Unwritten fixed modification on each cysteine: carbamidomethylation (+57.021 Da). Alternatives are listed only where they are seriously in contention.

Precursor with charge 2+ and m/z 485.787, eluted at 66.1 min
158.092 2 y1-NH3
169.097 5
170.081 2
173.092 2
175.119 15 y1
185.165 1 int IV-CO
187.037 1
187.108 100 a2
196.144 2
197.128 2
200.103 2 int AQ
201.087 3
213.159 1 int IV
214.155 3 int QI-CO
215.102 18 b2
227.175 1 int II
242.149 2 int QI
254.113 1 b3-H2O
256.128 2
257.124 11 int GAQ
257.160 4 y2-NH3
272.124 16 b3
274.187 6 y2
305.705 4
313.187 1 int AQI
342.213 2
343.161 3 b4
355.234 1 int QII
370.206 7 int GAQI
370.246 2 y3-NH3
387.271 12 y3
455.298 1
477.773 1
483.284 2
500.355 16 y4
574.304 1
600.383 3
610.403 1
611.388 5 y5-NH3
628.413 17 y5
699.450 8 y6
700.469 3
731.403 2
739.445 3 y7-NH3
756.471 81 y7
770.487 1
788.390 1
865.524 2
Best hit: DVGAQIIVR
Estimated confidence: near certain
Monoisotopic mass: 969.5607 Da; Share of listed intensity explained: 89%; Bonds covered: 7 of 8; Protein: Phosphopantetheine adenylyltransferase (coaD, Q5LRC9); Position in protein: 84-92; Protein's organism: Ruegeria pomeroyi; Stretches of unproven order: D1-V2

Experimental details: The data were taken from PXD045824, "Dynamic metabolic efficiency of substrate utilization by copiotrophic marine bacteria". Organisms in this study: Alteromonas macleodii and Ruegeria pomeroyi DSS-3. The sample: strain: DSS-3; material: cells; medium: acetate. Proteins were digested with trypsin. Note that the instrument was Orbitrap Fusion.